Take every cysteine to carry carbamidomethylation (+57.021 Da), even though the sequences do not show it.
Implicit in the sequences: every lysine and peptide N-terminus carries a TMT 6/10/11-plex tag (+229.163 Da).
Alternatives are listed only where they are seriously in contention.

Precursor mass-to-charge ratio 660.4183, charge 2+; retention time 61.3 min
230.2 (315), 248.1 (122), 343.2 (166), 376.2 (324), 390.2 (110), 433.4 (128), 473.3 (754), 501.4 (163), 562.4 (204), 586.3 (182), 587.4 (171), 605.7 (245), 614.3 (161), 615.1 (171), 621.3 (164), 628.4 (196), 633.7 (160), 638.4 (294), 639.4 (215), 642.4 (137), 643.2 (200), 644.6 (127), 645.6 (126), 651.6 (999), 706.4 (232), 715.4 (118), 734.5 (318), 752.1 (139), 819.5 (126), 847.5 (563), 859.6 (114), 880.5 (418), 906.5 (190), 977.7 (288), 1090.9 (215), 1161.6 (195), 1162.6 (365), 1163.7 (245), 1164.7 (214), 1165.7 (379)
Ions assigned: 651.6 parent-H2O++; 473.3 a3+; 376.2 y1+; 977.7 y7+; 706.4 y4+; 906.5 y6+; 343.2 b1+; 501.4 b3+; 614.3 b4+; 819.5 y5+; 715.4 b5+
Best match: LASLTTQK
Certainty: almost certain
Competing matches: none
Precursor mass error: -0.4 ppm; Intensity explained: 35%; Backbone bonds with an ion: 6 of 7; Source protein: Attractin (ATRN, O75882); Position in protein: 823-830; Observed mass: 1318.822 Da; Order not fixed by the main ion series: T6-Q7

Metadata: organism=Homo sapiens. Recorded for this sample: material: bronchoalveolar lavage fluid supernatant; mixed groups: active TB pretreatment and end of treatment in one TMT set; extract: albumin and IgG depleted, C18 StageTip fractionated peptides; fraction: fraction 7. Enzymatic digestion was performed using trypsin. Recorded with CID fragmentation (instrument: Orbitrap Fusion Lumos). Fragments were measured at unit resolution, so match them within 0.5 m/z.